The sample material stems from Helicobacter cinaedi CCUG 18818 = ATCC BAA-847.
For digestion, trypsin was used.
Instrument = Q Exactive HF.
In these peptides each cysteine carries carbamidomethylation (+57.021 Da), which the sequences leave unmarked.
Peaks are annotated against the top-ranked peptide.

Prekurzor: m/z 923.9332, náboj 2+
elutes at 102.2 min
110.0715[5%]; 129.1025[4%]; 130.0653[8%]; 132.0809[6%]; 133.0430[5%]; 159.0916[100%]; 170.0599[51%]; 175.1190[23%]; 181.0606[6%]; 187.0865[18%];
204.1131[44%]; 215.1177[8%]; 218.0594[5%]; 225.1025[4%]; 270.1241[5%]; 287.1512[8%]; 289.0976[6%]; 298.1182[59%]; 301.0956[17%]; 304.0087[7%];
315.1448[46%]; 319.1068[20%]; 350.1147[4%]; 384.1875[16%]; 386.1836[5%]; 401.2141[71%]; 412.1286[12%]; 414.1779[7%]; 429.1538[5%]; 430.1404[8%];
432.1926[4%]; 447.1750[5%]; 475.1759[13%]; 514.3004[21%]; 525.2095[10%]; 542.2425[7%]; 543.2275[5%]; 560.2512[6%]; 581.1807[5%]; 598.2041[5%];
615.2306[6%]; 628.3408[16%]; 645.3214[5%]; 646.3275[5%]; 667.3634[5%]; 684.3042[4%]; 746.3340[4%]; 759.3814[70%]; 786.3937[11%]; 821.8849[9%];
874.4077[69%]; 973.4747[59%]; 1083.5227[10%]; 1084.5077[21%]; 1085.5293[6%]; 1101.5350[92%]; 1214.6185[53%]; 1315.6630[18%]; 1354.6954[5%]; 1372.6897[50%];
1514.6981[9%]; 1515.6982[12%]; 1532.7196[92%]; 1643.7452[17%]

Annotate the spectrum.
175.1190: y1 +R, 401.2141: y3 +PE, 514.3004: y4 +L, 628.3408: y5 +N, 759.3814: y6 +M, 874.4077: y7 +D, 1101.5350: y9 +QV, 1214.6185: y10 +I, 1315.6630: y11 +T, 1372.6897: y12 +G, 1532.7196: y13 +C, 315.1448: b2 +WQ, 475.1759: b3 +C, 746.3340: b6 +GTI, 384.1875: y3-NH3, 1083.5227: y9-H2O, 1084.5077: y9-NH3, 1514.6981: y13-H2O, 1515.6982: y13-NH3, 1643.7452: y14-NH3, 821.8849: y14-H2O^2, 298.1182: b2-NH3, 615.2306: b5-H2O, 287.1512: a2, 218.0594: int CG, 289.0976: int QC, 301.0956: int CGT-H2O, 319.1068: int CGT, 432.1926: int CGTI, 133.0430: Imm-C(cam), 159.0916: Imm-W

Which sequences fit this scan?
WQCGTIQVDMNLPER - high, 99%

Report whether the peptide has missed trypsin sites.
The peptide contains none.

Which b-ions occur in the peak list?
b2, b3 and b6.

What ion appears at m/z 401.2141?
The ion observed at m/z 401.2141 is y3. It represents the last 3 residues (PER), charge 1+.